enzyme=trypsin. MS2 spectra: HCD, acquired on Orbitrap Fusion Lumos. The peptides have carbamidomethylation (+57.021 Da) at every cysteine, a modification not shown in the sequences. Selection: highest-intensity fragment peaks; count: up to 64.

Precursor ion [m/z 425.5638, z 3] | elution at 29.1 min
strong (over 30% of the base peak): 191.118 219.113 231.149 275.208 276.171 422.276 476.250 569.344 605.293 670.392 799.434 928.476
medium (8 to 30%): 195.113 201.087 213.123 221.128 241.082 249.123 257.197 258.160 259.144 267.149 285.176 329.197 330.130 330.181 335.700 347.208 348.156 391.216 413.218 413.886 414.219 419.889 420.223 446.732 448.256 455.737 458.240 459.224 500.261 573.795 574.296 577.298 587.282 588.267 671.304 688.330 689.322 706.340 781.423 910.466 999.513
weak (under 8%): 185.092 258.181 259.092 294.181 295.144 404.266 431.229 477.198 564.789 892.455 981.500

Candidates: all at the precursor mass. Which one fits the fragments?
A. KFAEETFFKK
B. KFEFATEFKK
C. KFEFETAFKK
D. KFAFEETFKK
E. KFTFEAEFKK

A, i.e. KFAEETFFKK.

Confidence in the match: 99%
Interpreted peaks:
191.118 int. FA-CO
201.087 int. AE
219.113 int. FA
221.128 int. TF-CO
241.082 int. EE-H2O
249.123 int. TF
257.197 y2-H2O
258.160 b2-H2O
258.181 y2-NH3
259.092 int. EE
259.144 b2-NH3
267.149 int. FF-CO
275.208 y2
276.171 b2
285.176 y4++
295.144 int. FF
329.197 b3-H2O
330.130 int. AEE
330.181 b3-NH3
335.700 y5++
347.208 b3
348.156 int. FAE
391.216 y6-H2O++
404.266 y3-H2O
419.889 precursor-NH3+++
420.223 precursor-NH3+++ 13C
422.276 y3
448.256 a4
455.737 y7-H2O++
458.240 b4-H2O
459.224 b4-NH3
476.250 b4
477.198 int. FAEE
500.261 y8++
564.789 b9++
569.344 y4
573.795 y9++
574.296 y9++ 13C
577.298 a5
587.282 b5-H2O
588.267 b5-NH3
605.293 b5
670.392 y5
688.330 b6-H2O
706.340 b6
781.423 y6-H2O
799.434 y6
910.466 y7-H2O
928.476 y7
981.500 y8-H2O
999.513 y8